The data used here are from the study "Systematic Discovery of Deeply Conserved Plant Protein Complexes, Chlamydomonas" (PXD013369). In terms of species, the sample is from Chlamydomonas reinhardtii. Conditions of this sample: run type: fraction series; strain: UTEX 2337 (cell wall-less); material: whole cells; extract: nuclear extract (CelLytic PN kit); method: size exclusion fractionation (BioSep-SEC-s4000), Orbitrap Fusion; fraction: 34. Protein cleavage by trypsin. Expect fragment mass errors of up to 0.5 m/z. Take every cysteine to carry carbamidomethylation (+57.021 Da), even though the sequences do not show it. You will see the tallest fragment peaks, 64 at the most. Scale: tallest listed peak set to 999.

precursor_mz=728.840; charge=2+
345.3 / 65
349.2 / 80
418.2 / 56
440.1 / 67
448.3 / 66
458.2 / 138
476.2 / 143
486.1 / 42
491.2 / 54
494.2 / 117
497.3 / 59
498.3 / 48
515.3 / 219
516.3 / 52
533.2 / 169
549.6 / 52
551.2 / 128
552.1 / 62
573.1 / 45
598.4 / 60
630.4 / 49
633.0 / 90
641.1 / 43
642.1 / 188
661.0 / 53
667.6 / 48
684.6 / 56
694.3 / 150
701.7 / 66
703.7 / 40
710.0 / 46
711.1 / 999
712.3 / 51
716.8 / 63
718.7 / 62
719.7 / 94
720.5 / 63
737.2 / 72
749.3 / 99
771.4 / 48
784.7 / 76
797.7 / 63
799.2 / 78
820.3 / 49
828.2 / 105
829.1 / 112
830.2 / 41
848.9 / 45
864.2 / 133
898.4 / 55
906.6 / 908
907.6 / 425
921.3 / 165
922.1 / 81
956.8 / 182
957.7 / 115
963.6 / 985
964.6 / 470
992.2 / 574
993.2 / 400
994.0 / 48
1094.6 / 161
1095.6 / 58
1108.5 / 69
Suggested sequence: SSSTMGPPTYVMAK
Probability correct: 99%
Modified residues: none
Monoisotopic mass: 1455.6738 Da
Explained intensity: 46%
Bond coverage: 7 of 13
Source protein: Pyrrolo-quinoline quinone repeat domain-containing protein (CHLRE_06g256350v5, A0A2K3DMC5)
Position in protein: 473-486
Residues the ladder does not order: P7-Y10, M12-K14
Ion assignments:
349.2	y3 +MAK
448.3	y4 +V
906.6	y8
963.6	y9 +G
1094.6	y10 +M
598.4	y11(2+) +T
642.1	y12(2+) +S
494.2	b5
551.2	b6 +G
1108.5	b11
633.0	y12-18(2+)
345.3	b4-18
476.2	b5-18
533.2	b6-18
719.7	parent-18(2+)
552.1	b6 iso1
907.6	y8 iso1
964.6	y9 iso1
1095.6	y10 iso1